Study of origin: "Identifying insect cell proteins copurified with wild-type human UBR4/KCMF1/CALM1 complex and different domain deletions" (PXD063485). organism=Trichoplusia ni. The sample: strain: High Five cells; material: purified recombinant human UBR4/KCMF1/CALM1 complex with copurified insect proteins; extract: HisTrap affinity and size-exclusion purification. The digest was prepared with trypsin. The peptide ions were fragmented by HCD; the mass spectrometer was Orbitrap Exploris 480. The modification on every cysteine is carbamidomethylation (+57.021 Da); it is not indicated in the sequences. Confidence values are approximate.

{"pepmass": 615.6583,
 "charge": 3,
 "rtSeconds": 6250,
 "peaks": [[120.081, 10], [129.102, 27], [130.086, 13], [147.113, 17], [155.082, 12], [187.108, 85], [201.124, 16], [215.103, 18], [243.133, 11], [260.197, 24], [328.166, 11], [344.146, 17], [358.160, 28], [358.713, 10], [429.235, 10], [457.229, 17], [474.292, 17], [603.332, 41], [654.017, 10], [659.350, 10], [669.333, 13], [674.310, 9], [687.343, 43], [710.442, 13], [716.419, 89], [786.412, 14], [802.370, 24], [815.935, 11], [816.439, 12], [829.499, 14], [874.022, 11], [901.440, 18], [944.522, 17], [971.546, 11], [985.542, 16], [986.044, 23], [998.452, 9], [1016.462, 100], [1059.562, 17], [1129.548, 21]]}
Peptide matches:
  DVQRSTVDDIIEDVIK | 0.99
Mods: none; Monoisotopic mass: 1843.9527 Da; Mass error: +0.2 ppm; Share of listed intensity explained: 82%; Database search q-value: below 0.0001
Marked peaks:
1016.462	b(9)
716.419	y(6)
187.108	a(2)
687.343	b(6)
603.332	y(5)
358.160	int(IED)
129.102	y(1)-18
260.197	y(2)
1129.548	b(10)
215.103	b(2)
901.440	b(8)
344.146	int(DDI)
457.229	int(DDII)
1059.562	y(9)
147.113	y(1)
944.522	y(8)
474.292	y(4)
201.124	int(TV)
786.412	b(7)
829.499	y(7)
669.333	b(6)-18
130.086	y(1)-17
816.439	y(14)^2 iso1
243.133	int(IE)
815.935	y(14)^2
358.713	y(6)^2
659.350	a(6)
998.452	b(9)-18